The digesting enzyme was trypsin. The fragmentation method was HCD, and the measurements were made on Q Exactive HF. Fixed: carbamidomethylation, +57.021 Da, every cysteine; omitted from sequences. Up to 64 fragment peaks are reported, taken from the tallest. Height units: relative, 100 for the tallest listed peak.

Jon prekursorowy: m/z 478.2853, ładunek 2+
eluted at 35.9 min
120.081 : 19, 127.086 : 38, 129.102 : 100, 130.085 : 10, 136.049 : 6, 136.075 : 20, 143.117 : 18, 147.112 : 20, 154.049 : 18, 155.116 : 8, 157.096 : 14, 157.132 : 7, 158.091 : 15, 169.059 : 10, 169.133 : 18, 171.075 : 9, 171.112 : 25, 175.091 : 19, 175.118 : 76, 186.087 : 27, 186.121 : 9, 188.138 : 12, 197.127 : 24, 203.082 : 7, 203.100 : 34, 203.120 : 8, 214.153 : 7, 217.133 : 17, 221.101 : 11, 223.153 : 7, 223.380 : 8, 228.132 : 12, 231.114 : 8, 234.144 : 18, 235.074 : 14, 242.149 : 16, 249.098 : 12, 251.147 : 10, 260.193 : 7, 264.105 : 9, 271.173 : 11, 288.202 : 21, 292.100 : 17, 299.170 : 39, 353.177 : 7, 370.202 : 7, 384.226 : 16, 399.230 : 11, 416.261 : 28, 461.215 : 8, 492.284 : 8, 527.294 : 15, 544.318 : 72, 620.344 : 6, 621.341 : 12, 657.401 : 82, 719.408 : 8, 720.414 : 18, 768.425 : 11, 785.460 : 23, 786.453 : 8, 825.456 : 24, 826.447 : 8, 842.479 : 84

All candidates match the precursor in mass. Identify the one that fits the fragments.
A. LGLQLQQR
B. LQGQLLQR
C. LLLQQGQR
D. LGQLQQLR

Candidate D.

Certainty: 99%
Ion assignments: {"a2": 143.117, "y1-NH3": 158.091, "b2": 171.112, "y1": 175.118, "GQ internal": 186.087, "QL-CO internal": 214.153, "QL internal": 242.149, "a3": 271.173, "y2": 288.202, "b3": 299.170, "y3-NH3": 399.230, "y3": 416.261, "y4-NH3": 527.294, "y4": 544.318, "y5": 657.401, "y6": 785.460, "y7-NH3": 825.456, "y7": 842.479}